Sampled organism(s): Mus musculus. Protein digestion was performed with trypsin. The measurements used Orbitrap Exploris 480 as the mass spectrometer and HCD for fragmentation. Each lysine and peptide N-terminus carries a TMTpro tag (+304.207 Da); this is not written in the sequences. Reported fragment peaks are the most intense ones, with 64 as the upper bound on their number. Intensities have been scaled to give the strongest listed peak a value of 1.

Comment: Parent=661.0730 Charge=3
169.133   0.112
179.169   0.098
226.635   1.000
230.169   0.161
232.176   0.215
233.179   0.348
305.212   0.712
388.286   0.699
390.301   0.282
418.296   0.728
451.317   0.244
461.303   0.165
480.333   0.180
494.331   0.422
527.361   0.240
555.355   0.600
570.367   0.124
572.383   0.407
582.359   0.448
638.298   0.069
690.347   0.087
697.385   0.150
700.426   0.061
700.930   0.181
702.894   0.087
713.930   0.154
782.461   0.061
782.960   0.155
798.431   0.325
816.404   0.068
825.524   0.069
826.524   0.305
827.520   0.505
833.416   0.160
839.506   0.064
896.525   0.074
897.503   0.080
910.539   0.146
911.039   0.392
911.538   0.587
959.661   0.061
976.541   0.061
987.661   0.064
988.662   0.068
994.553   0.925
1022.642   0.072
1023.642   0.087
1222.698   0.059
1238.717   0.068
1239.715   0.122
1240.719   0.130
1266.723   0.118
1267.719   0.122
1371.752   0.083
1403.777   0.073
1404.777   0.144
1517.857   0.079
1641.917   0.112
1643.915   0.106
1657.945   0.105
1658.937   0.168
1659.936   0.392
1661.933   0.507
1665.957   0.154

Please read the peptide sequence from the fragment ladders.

Precursor m/z = 661.0730, charge = 3+, neutral mass = 1980.197 Da.

y series from the C-terminal end, starting value H2O + H+ (19.018):
y1 451.317: +432.299 = K(+304.21)
y2 582.359: +131.042 = M
y3 697.385: +115.026 = D
y4 798.431: +101.046 = T
y5 897.503: +99.072 = V
y6 994.553: +97.050 = P
Step from the final y ion to the whole peptide (MH+): 986.65 = a gap, not read here

b series, read from the N-terminus, beginning at a proton (1.007):
b1 418.296: +417.289 = L/I with the terminal +304.21
b2 555.355: +137.059 = H
b3 987.661: +432.306 = K(+304.21)

Result: LHKPVTDMK, 1980.201 Da (calculated). Note that the steps do not separate L from I.

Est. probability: 99%
Peak labels:
* 451.317 = y1
* 582.359 = y2
* 697.385 = y3
* 798.431 = y4
* 897.503 = y5
* 994.553 = y6
* 713.930 = y7^2
* 782.461 = y8^2
* 418.296 = b1
* 555.355 = b2
* 987.661 = b3
* 494.331 = b3^2
* 700.426 = b7^2
* 976.541 = y6-18
* 390.301 = a1
* 527.361 = a2
* 959.661 = a3
* 305.212 = tag ion
* 988.662 = b3 M+1